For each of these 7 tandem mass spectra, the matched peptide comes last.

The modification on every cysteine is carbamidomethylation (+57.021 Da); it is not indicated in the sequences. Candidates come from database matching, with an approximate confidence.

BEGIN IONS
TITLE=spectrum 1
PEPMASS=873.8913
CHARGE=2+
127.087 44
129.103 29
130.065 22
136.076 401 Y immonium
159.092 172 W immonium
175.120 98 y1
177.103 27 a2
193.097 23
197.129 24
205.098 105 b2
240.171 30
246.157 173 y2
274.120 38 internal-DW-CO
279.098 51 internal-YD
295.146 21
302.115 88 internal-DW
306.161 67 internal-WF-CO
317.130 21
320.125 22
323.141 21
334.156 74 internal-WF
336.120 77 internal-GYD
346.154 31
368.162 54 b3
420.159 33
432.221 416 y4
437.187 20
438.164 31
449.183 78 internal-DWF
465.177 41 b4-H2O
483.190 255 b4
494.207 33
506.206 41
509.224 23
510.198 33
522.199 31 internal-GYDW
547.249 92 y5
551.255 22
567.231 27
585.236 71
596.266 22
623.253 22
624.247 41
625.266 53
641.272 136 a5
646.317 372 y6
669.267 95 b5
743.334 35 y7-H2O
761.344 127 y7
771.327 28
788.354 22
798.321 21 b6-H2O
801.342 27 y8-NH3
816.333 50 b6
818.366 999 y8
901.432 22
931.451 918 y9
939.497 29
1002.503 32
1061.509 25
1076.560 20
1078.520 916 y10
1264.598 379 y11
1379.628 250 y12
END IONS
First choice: FGYDWFLGDVDGEAR
Confidence: 99%
Modifications: none; Observed mass: 1745.768 Da

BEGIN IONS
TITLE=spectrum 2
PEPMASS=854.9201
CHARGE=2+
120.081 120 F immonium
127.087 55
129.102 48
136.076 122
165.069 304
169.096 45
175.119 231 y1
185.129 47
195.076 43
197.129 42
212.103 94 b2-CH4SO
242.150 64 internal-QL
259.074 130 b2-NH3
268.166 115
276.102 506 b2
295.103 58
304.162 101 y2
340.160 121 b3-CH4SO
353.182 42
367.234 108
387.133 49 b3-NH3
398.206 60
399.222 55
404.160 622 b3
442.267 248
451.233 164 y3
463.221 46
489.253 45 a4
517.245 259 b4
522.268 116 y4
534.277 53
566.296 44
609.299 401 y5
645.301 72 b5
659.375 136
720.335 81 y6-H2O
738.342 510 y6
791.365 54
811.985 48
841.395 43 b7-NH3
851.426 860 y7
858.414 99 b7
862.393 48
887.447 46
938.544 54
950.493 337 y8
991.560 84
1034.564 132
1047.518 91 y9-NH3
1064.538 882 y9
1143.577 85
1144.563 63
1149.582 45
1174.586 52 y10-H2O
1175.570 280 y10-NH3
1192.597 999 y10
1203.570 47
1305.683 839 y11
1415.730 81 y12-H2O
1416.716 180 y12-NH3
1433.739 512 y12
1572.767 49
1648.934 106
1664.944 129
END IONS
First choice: M[Oxidation]QQLQNVIESAFER
Confidence: 99%
Modifications: oxidation on M1; Protein match: 2,3,4,5-tetrahydropyridine-2,6-dicarboxylate N-succinyltransferase (dapD, A0ABD0BWF1); Observed mass: 1707.826 Da

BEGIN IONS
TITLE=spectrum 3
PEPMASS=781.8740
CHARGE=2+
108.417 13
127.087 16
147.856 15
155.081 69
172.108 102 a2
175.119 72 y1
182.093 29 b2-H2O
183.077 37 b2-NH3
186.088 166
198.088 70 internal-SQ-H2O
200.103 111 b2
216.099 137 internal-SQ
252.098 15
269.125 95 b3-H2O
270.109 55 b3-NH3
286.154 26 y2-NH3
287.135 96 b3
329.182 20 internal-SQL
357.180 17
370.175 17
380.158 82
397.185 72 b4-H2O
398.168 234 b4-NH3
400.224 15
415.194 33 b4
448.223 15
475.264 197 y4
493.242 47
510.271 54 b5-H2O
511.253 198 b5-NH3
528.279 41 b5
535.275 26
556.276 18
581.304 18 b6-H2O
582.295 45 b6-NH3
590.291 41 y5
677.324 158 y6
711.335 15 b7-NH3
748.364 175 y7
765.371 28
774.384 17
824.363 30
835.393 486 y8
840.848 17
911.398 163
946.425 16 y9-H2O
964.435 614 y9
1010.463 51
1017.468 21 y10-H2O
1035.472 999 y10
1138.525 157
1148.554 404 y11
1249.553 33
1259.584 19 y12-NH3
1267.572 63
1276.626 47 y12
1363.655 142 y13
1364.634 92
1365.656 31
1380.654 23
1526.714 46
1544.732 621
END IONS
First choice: QASQLAESASDTAQR
Confidence: 99%
Modifications: none; Observed mass: 1561.733 Da

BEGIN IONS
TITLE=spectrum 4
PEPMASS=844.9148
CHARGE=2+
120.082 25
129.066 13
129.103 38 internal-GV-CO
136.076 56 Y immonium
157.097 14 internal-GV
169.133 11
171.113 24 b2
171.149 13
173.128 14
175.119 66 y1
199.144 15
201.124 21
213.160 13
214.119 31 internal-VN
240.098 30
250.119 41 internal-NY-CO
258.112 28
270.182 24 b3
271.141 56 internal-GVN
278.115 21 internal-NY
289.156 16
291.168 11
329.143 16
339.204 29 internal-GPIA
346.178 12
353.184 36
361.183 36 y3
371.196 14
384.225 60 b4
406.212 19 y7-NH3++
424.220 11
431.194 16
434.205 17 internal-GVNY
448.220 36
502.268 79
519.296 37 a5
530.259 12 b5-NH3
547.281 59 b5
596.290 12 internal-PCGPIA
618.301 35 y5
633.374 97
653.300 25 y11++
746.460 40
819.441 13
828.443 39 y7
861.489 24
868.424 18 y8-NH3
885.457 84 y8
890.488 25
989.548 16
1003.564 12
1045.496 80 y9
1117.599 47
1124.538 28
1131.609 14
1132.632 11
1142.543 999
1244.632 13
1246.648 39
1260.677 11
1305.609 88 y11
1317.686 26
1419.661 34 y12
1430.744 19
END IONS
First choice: LGVNYPCGPIAWGER
Confidence: 99%
Modifications: only the fixed ones; Observed mass: 1687.815 Da

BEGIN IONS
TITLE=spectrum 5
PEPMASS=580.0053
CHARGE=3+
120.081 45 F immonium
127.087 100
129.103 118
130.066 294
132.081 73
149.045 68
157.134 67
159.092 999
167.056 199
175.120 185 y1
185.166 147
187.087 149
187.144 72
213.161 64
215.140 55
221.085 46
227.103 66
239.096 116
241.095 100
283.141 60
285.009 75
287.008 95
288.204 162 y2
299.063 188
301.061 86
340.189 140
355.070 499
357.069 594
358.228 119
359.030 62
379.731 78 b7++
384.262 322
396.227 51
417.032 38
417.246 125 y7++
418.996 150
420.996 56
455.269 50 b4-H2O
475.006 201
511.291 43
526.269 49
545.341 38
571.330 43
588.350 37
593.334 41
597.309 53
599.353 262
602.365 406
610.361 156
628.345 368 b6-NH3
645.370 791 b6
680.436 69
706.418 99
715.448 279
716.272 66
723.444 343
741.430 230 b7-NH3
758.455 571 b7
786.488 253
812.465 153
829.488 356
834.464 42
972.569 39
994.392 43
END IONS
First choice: TSKRTALFADFLVLR
Confidence: 90%
Modifications: none; Protein match: Indolepyruvate decarboxylase (ipdC, A0AA42R365); Observed mass: 1736.994 Da

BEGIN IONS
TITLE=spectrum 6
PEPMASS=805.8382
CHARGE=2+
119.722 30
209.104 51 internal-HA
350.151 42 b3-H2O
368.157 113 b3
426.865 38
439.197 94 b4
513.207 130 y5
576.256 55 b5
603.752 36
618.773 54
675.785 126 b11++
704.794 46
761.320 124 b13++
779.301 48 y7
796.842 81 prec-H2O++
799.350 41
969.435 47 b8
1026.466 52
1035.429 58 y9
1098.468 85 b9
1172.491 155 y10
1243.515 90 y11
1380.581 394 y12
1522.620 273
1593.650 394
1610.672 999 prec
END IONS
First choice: TEHAHQQHEHDGNA
Confidence: 99%
Modifications: none; Protein match: tRNA (guanine-N(1)-)-methyltransferase (trmD, A0A144JM21); Observed mass: 1609.662 Da

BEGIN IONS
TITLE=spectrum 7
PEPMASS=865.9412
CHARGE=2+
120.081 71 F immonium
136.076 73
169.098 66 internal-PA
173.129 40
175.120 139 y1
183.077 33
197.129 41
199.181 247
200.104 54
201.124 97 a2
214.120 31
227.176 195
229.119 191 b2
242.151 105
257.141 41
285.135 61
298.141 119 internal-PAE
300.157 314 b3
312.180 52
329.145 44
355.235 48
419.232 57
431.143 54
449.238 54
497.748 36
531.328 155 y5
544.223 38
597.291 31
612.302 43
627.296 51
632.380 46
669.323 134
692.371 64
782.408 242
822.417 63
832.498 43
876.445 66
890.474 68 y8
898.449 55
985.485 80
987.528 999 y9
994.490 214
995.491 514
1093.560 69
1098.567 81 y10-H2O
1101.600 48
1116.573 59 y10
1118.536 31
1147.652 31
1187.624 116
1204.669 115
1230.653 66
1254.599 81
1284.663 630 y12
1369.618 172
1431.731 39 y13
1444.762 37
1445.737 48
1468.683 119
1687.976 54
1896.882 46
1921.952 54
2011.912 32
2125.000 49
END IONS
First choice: VEAFPAEPPFDGVISR
Confidence: 99%
Modifications: none; Protein match: Ribosomal RNA small subunit methyltransferase G (rsmG, A0A6S5KHU3); Observed mass: 1729.868 Da

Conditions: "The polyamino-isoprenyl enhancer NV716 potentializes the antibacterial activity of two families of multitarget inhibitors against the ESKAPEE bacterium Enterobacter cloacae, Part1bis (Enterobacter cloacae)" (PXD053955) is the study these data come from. The sample is from Enterobacter cloacae. Cleavage enzyme: trypsin. Mass spectrometer used: Q Exactive Plus. The peak lists were processed by MaxQuant, which moves fragments of known charge to their 1+ m/z.